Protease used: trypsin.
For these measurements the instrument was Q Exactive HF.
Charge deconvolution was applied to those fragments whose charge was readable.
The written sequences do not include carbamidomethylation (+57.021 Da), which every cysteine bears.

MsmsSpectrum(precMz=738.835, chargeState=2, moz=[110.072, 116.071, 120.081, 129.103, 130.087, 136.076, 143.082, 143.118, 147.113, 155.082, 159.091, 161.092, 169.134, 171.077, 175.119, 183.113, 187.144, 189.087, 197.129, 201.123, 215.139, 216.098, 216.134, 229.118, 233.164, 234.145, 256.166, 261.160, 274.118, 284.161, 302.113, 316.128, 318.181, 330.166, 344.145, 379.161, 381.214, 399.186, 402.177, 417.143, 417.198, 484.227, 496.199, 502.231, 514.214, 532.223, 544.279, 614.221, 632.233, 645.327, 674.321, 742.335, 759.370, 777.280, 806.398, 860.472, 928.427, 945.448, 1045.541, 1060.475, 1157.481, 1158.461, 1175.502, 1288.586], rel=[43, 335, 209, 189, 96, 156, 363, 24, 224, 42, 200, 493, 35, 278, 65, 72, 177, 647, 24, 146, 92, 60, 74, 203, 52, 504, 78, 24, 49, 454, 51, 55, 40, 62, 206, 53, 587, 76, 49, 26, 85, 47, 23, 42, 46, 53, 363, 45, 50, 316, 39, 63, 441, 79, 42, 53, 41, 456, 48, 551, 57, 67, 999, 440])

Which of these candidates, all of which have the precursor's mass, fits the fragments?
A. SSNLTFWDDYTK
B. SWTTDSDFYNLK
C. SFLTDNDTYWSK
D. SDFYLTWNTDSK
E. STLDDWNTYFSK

E

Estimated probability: 0.99
Identified fragments: 1175.50 -> y9, 189.09 -> b2, 381.21 -> y3, 1060.48 -> y8, 234.15 -> y2, 161.09 -> a2, 945.45 -> y7, 284.16 -> b3-H2O, 759.37 -> y6, 1288.59 -> y10, 544.28 -> y4, 645.33 -> y5, 171.08 -> b2-H2O, 147.11 -> y1, 120.08 -> immonium F, 344.15 -> int. LDD, 229.12 -> int. LD, 159.09 -> immonium W, 129.10 -> y1-H2O, 187.14 -> int. TL-CO, 136.08 -> immonium Y, 201.12 -> int. LD-CO, 130.09 -> y1-NH3, 215.14 -> int. TL, 417.20 -> b4, 399.19 -> b4-H2O, 216.13 -> y2-H2O, 742.34 -> y6-NH3, 330.17 -> int. TLD, 216.10 -> int. NT, 1157.48 -> y9-H2O, 379.16 -> int. NTY, 532.22 -> b5, 302.11 -> int. DW, 274.12 -> int. DW-CO, 402.18 -> int. WNT, 514.21 -> b5-H2O, 928.43 -> y7-NH3, 417.14 -> int. DDW, 197.13 -> int. TL-H2O